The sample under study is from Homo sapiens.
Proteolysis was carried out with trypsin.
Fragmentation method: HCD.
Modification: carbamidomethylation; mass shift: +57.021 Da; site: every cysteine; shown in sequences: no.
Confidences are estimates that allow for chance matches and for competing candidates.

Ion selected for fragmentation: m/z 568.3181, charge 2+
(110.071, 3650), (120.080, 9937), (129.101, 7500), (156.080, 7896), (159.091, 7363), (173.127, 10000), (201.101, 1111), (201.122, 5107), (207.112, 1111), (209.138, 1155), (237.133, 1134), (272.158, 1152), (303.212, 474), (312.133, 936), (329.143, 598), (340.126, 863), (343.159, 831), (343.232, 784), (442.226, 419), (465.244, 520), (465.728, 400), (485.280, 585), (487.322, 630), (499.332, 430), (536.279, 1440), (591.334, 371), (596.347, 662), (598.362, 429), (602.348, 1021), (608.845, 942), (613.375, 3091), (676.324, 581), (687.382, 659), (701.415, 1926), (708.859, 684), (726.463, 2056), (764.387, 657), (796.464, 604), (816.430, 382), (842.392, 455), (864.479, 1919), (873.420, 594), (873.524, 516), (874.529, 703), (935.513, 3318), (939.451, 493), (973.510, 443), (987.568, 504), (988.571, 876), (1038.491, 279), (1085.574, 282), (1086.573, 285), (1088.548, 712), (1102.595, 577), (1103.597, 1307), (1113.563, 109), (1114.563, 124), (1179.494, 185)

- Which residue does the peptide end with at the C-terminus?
  K = lysine.

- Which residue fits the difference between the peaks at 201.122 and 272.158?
  Observed 71.036, residue mass 71.037, matched to alanine (A).

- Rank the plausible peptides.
  SLAYVDNILK
Conf.: 99%

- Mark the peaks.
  {"129.101": "y1-18", "173.127": "a2", "201.122": "b2", "272.158": "b3", "329.143": "internal-VDN", "343.159": "internal-DNI", "442.226": "internal-VDNI", "487.322": "y4", "602.348": "y5", "701.415": "y6", "864.479": "y7", "935.513": "y8"}

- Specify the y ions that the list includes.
  y4, y5, y6, y7 and y8.

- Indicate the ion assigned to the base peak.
  You are looking at a2 at m/z 173.127, which corresponds to the first 2 residues (SL), charge 1+, minus CO.

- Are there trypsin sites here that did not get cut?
  No missed sites.

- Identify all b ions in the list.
  b2 and b3.